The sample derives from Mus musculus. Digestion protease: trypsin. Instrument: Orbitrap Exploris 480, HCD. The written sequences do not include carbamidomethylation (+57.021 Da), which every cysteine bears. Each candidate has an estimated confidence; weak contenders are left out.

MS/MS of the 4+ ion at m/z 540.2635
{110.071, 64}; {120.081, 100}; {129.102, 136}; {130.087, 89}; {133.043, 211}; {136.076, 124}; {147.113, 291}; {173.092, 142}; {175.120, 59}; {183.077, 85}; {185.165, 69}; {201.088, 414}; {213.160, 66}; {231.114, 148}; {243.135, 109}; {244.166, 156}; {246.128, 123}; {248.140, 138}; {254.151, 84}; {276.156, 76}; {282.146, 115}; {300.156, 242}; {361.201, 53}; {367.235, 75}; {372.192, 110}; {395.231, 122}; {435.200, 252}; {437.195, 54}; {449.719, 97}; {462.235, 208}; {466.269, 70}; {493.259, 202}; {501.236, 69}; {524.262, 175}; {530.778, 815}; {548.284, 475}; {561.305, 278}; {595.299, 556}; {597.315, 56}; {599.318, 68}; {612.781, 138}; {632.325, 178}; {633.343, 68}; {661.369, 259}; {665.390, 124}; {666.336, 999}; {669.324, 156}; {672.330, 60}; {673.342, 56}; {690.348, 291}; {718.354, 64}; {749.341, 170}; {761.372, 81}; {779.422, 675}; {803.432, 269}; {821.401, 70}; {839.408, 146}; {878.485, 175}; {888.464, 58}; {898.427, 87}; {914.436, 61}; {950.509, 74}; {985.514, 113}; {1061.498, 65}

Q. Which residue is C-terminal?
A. Lysine, K.

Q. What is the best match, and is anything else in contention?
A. RYDLLCLYYHEPVSSDK
Conf.: 0.99

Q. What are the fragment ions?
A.
mz,ion
147.113,y1
632.325,y6
761.372,y7
898.427,y8
449.719,y8++
1061.498,y9
612.781,y10++
669.324,y11++
749.341,y12++
501.236,y16++++
435.200,b3
548.284,b4
661.369,b5
821.401,b6
129.102,y1-H2O
130.087,y1-NH3
110.071,imm H
133.043,imm C(cam)
136.076,imm Y
Looks chimeric with: EAVLAAYWR (2+, m/z 539.79): y1 175.120, b2 201.088, b3 300.156, y2 361.201, y3 524.262, y4 595.299, y5 666.336, y6 779.422, y7 878.485